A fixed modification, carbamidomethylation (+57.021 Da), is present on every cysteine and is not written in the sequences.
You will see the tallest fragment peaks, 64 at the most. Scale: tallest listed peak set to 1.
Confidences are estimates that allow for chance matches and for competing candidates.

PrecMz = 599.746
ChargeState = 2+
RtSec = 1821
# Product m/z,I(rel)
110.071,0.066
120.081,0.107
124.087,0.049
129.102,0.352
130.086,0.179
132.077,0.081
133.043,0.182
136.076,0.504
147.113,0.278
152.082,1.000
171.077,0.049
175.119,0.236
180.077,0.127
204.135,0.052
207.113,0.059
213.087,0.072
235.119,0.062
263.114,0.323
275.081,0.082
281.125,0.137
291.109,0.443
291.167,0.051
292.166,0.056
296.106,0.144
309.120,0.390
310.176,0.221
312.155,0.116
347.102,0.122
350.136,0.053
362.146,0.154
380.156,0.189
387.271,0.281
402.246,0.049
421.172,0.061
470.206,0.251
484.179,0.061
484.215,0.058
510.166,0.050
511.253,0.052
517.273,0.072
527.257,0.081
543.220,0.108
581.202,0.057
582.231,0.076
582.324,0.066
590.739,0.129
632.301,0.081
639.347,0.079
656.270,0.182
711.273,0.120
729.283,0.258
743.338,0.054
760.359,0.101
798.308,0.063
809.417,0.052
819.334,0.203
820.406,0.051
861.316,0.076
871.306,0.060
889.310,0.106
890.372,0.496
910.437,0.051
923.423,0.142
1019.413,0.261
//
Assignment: (+42.01)-HEAYGECYK (prob. 99%)
Formula: C52H71N13O18S | Intensity explained: 70% | Bonds covered: 7 of 8 | Observed mass: 1197.477 Da | Order not fixed by the main ion series: G5-E6
Assigned peaks: {"152.082": "a1", "136.076": "Y immonium", "890.372": "y7", "291.109": "b2-H2O", "309.120": "b2", "129.102": "y1-H2O", "147.113": "y1", "1019.413": "y8", "729.283": "b6", "470.206": "y3", "310.176": "y2", "819.334": "y6", "380.156": "b3", "133.043": "C(cam) immonium", "656.270": "y5", "130.086": "y1-NH3", "362.146": "b3-H2O", "281.125": "a2", "590.739": "p-H2O^2", "180.077": "b1", "347.102": "int GEC", "711.273": "b6-H2O", "543.220": "b4", "889.310": "b7", "861.316": "a7", "582.231": "b5-H2O", "110.071": "H immonium", "421.172": "int EAYG", "871.306": "b7-H2O", "292.166": "y2-H2O", "350.136": "int YGE", "510.166": "int YGEC"}

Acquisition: Taxonomy: Homo sapiens. Experimental condition: clinical group: histologically normal; time: adult; material: testis; extract: SDS-PAGE gel protein fractionation; method: gel fractionation, LTQ Orbitrap Elite; fraction: 06. For digestion, trypsin was used. How were the ions fragmented? By HCD.